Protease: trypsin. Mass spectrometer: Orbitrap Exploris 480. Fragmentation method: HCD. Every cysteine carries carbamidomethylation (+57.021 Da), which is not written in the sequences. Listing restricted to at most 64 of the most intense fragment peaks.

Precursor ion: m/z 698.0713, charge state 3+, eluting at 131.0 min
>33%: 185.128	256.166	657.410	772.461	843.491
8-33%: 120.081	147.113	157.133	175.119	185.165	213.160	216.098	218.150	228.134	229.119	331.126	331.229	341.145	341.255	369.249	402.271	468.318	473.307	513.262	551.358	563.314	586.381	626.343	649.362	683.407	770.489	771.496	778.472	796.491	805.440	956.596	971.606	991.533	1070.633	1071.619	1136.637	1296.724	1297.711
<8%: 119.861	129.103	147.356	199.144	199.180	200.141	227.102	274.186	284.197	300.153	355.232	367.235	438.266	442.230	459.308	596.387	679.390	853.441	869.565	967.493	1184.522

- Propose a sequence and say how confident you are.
  #1 ALAIVQSLPENIADALAAIAK (almost certain, 99%)

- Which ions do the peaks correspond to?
  y9 (843.49); y8 (772.46); b2 (185.13); b3 (256.17); internal-PEN (341.15); a2 (157.13); y13 (1296.72); b4 (369.25); b8 (796.49); internal-QS (216.10); y5 (473.31); b11 (1136.64); y11 (1070.63); a4 (341.26); y2 (218.15); b8-H2O (778.47); b5 (468.32); internal-IV-CO (185.17); internal-IV (213.16); y4 (402.27); b7 (683.41); y3 (331.23); internal-VQ (228.13); y1 (147.11); y2-H2O (200.14); internal-AIV (284.20); internal-PE (227.10); internal-IAD (300.15); y1-H2O (129.10)